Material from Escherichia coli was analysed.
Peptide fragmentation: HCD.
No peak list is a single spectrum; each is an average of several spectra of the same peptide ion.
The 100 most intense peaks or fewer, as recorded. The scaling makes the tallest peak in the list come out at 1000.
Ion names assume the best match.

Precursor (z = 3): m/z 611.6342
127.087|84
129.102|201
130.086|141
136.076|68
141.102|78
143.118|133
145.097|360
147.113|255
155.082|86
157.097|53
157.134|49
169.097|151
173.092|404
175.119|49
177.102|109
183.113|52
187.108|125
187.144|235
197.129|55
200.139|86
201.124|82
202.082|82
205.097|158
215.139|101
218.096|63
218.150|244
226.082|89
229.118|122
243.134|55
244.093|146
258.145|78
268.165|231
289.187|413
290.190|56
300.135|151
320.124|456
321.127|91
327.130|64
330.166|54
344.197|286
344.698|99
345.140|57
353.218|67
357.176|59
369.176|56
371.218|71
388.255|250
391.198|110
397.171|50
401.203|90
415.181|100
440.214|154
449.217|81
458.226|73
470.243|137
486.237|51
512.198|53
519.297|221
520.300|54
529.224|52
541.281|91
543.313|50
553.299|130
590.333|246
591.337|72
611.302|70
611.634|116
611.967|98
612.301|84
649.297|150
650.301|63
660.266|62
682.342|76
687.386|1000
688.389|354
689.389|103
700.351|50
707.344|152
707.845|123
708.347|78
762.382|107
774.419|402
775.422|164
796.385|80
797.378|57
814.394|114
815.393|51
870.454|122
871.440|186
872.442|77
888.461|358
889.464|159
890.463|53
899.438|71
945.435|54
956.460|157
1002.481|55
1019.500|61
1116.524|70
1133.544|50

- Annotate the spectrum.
  y7 687.386
y3 289.187
b2 173.092
y8 774.419
y3^2+ 145.097
y9 888.461
y7 iso1 688.389
y7^2+ 344.197
y1 147.113
y4 388.255
y6 590.333
y2 218.150
int TI-CO 187.144
b3-H2O 268.165
y5 519.297
y1-H2O 129.102
y9-NH3 871.440
y8 iso1 775.422
y9 iso1 889.464
b5-H2O 440.214
int PAM 300.135
int PA 169.097
int EN 244.093
y1-NH3 130.086
int PAMVA 470.243
b6-H2O 553.299
y9-H2O 870.454
int ID 229.118
precursor^3+ 611.634
b8 814.394
y7 iso2 689.389
int TI 215.139
int DGLE 415.181
y7^2+ iso1 344.698
precursor^3+ iso1 611.967
int PAMVAA 541.281
b4 401.203
int EN-H2O 226.082
y2-H2O 200.139
b2-H2O 155.082
precursor^3+ iso2 612.301
int NS 202.082
y2-NH3 201.124
b8-H2O 796.385
int PA-CO 141.102
y9-NH3 iso1 872.442
b7-H2O 682.342
b5 458.226
y6 iso1 591.337
y11-NH3 1116.524
y10 1019.500
int LEN 357.176
b8-H2O iso1 797.378
y3 iso1 290.190
int TI-H2O 197.129
int LE 243.134
y10-NH3 1002.481
b9 945.435
y5 iso1 520.300
int TID 330.166
y9 iso2 890.463
b8 iso1 815.393
b7 700.351
y11 1133.544

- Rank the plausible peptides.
  ATIDGLENMNSPAMVAAK - 99%

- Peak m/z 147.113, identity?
  It is y1 at m/z 147.113: the last residue (K), charge 1+.